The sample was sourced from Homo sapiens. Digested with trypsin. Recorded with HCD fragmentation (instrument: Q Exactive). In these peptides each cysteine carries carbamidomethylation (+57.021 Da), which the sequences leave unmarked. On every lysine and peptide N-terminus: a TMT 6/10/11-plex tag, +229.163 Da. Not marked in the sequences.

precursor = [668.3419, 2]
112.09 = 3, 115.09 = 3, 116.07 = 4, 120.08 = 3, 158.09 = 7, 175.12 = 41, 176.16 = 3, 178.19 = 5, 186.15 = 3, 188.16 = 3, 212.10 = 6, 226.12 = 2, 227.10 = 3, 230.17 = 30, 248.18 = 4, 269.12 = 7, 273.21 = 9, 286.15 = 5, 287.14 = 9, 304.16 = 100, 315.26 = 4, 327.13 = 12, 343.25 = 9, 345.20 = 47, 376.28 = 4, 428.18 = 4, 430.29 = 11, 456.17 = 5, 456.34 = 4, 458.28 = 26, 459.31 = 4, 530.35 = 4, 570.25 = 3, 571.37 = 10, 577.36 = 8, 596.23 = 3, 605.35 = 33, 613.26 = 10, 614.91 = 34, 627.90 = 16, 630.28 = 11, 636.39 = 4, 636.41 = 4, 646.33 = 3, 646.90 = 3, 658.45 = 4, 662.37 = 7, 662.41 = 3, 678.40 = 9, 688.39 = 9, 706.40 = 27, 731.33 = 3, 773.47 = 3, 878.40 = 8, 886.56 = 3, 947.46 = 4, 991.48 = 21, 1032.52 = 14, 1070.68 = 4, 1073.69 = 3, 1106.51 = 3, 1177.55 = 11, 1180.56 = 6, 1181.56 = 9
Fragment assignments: [(112.09, "imm R-NH3"), (120.08, "imm F"), (158.09, "y1-NH3"), (175.12, "y1"), (212.10, "int PN"), (230.17, "intact tag"), (286.15, "y2-H2O"), (287.14, "y2-NH3"), (304.16, "y2"), (327.13, "int PND"), (345.20, "b1"), (428.18, "int TPND"), (430.29, "a2"), (456.17, "int PNDE"), (458.28, "b2"), (577.36, "a3"), (605.35, "b3"), (613.26, "y5-NH3"), (630.28, "y5"), (678.40, "a4"), (688.39, "b4-H2O"), (706.40, "b4"), (731.33, "y6"), (878.40, "y7"), (991.48, "y8"), (1032.52, "b7")]
Call: DIFTPNDER [99%]
PTMs: only the fixed ones
Calculated mass: 1334.6669 Da
Precursor error: +1.7 ppm
Share of listed intensity explained: 69%
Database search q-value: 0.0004
From protein: Exocyst complex component 1 (EXOC1, Q9NV70)
Location: 11-19
Taxon: Homo sapiens
Neutral mass: 1334.669 Da
Residues the ladder does not order: P5-D7